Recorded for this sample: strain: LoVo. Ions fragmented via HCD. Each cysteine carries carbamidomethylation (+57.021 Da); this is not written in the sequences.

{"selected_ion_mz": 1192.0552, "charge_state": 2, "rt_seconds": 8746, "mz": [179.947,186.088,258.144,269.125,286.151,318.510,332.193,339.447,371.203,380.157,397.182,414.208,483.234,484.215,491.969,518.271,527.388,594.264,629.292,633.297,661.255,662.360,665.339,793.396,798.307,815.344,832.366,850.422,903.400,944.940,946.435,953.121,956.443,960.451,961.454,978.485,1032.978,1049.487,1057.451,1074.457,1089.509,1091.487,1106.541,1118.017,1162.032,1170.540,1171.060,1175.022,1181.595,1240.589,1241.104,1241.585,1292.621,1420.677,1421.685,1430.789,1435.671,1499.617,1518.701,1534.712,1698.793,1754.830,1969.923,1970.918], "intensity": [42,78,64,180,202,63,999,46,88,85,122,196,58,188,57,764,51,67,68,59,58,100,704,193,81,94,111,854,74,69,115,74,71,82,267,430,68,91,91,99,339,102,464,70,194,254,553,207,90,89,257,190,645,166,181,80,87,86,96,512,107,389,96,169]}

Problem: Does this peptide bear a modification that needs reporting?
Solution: Yes, namely carbamylation on the N-terminus.

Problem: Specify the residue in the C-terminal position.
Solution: Lysine [K].

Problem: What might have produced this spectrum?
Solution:
1. [Carbamyl]-KNQSQGYNQWQQGQFWGQK [0.98]

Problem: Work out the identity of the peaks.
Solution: int(QG) (186.088) | y2-17 (258.144) | b2-17 (269.125) | b2 (286.151) | y3 (332.193) | b3-17 (397.182) | b3 (414.208) | b4-18 (483.234) | b4-17 (484.215) | y4 (518.271) | b5 (629.292) | y5 (665.339) | y6 (793.396) | b7-17 (832.366) | y7 (850.422) | y8-17 (961.454) | y8 (978.485) | y17(2+) (1049.487) | b9-17 (1074.457) | y9-17 (1089.509) | b9 (1091.487) | y9 (1106.541) | y10 (1292.621) | y11 (1420.677) | y11 13C (1421.685) | y12 (1534.712) | y14 (1754.830) | y16 (1969.923) | y16 13C (1970.918)

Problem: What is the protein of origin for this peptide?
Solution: Heterogeneous nuclear ribonucleoprotein U (HNRNPU, Q00839), residues 796 to 814.

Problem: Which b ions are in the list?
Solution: b2, b3, b5 and b9.

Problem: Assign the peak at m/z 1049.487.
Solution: The signal at m/z 1049.487 corresponds to y17(2+), namely the last 17 residues (QSQGYNQWQQGQFWGQK), charge 2+.